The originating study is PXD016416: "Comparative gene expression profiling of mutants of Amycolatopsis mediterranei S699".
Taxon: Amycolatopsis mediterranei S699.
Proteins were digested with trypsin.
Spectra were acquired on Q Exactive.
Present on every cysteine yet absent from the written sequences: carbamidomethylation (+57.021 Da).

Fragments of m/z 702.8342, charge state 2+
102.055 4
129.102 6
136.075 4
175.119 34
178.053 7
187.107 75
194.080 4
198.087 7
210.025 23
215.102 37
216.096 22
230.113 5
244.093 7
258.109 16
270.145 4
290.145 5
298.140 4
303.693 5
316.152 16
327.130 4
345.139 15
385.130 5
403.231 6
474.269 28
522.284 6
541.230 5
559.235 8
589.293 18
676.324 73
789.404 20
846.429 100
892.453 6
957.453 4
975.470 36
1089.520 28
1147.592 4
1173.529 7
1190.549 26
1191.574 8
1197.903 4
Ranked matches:
1) DVTNEGLSDALDR, 99%
Chemical formula: C56H93N17O25
Calculated monoisotopic mass: 1403.6529 Da
Intensity explained: 85%
Bond coverage: 11 of 12
Protein's organism: Amycolatopsis mediterranei
Precursor neutral mass: 1403.654 Da
Order not fixed by the main ion series: D1-V2
Fragment assignments:
102.055  Imm-E
175.119  y1
187.107  a2
198.087  internal-TN-H2O
215.102  b2
216.096  internal-TN
244.093  internal-NE
290.145  y2
298.140  b3-H2O
316.152  b3
327.130  internal-TNE-H2O
345.139  internal-TNE
403.231  y3
474.269  y4
541.230  b5-H2O
559.235  b5
589.293  y5
676.324  y6
789.404  y7
846.429  y8
957.453  y9-H2O
975.470  y9
1089.520  y10
1173.529  y11-NH3
1190.549  y11